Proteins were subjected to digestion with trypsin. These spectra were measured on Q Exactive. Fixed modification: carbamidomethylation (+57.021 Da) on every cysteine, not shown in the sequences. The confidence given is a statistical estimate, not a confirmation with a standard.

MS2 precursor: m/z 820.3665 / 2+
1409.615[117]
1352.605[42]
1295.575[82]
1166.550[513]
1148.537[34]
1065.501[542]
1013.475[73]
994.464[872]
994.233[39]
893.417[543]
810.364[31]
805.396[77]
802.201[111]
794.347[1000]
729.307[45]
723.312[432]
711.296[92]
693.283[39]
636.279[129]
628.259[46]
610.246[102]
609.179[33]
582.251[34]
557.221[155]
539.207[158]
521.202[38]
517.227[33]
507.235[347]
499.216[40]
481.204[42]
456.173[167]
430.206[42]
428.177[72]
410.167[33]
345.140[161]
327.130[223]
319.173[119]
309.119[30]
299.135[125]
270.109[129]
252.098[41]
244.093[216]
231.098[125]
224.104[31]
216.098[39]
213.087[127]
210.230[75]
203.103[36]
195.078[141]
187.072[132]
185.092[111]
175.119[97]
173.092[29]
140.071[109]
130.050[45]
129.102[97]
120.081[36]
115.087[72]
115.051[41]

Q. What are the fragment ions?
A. 175.119: y1 +R | 319.173: y3 +GS | 507.235: y5 +GM | 636.279: y6 +E | 723.312: y7 +S | 794.347: y8 +A | 893.417: y9 +V | 994.464: y10 +T | 1065.501: y11 +A | 1166.550: y12 +T | 1352.605: y14 +GE | 231.098: b2 +ET | 345.140: b4 +GG | 1148.537: y12-H2O | 213.087: b2-H2O | 270.109: b3-H2O | 327.130: b4-H2O | 456.173: b5-H2O | 557.221: b6-H2O | 628.259: b7-H2O | 729.307: b8-H2O | 203.103: a2 | 115.051: int(GG) | 173.092: int(TA) | 187.072: int(GE) | 216.098: int(TGG) | 244.093: int(GGE)

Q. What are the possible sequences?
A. {"ETGGETATVASEGMGSR": 0.99}

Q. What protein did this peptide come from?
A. Putative transmembrane protein (BN1205_095330, B6K8J1), residues 3378 to 3394.

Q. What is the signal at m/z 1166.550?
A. m/z 1166.550 is assigned as y12, that is, the last 12 residues (TATVASEGMGSR), charge 1+.

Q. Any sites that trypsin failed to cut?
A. None were missed.